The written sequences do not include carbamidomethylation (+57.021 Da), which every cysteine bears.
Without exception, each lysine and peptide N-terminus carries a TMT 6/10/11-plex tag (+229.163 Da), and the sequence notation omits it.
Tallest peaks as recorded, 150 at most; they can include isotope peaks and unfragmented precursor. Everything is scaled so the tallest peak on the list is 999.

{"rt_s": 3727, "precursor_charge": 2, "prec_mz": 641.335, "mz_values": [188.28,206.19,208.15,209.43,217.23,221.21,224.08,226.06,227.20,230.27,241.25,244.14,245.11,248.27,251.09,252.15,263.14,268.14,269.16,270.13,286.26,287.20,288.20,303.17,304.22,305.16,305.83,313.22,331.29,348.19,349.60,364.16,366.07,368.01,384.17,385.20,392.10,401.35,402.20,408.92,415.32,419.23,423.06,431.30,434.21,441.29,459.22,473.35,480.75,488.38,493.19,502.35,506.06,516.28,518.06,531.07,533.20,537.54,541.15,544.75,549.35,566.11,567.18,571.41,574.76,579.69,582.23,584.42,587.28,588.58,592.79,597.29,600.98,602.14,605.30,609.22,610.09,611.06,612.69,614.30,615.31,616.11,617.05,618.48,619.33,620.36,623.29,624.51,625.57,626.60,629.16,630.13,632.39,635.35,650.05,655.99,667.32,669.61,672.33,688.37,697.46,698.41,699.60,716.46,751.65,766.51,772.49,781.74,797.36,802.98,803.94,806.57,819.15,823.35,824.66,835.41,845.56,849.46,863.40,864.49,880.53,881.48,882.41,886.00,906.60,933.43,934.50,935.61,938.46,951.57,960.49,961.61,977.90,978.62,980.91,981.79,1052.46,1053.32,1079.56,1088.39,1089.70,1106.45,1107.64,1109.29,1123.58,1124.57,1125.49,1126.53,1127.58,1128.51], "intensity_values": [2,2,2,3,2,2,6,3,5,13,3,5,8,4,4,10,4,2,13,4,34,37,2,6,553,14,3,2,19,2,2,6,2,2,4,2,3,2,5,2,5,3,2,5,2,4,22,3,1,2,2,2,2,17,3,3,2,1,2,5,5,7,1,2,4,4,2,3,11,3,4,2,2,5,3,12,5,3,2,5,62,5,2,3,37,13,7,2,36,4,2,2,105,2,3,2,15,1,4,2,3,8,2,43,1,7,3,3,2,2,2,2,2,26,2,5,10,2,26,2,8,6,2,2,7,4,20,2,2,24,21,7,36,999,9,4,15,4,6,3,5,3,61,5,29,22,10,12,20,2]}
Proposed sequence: TQGVTFDER, very strong
Mods: only the fixed ones
Elemental formula: C52[13C]4H89N14[15N]O19
Theoretical neutral mass: 1280.6564 Da
Share of listed intensity explained: 73%
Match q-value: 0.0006
From protein: CBM20 domain-containing protein (PAPYR_3249, A0ABQ8URA9)
Residues: 331-339
Species: Paratrimastix pyriformis
Measured neutral mass: 1280.655 Da
Order not shown by the fragments: G3-V4
Fragment assignments: y2-H2O 286.26 | y2-NH3 287.20 | y2 304.22 | b2 459.22 | b4 615.31 | parent-H2O++ 632.39 | b5 716.46 | y7 823.35 | b6 863.40 | b6 isotope 864.49 | y8-NH3 934.50 | y8-NH3 isotope 935.61 | y8 951.57 | b7-H2O 960.49 | b7-H2O isotope 961.61 | b7 978.62 | b8 1107.64

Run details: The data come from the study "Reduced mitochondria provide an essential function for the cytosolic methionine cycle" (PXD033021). The sample is from Paratrimastix pyriformis. Conditions of this sample: material: cells; tmt channels: differential centrifugation subcellular fractions (LOPIT). Peptides were produced with trypsin as the protease. Instrument used: Orbitrap Fusion. Fragmentation used: CID. MS2 resolution: low (0.5 m/z tolerance).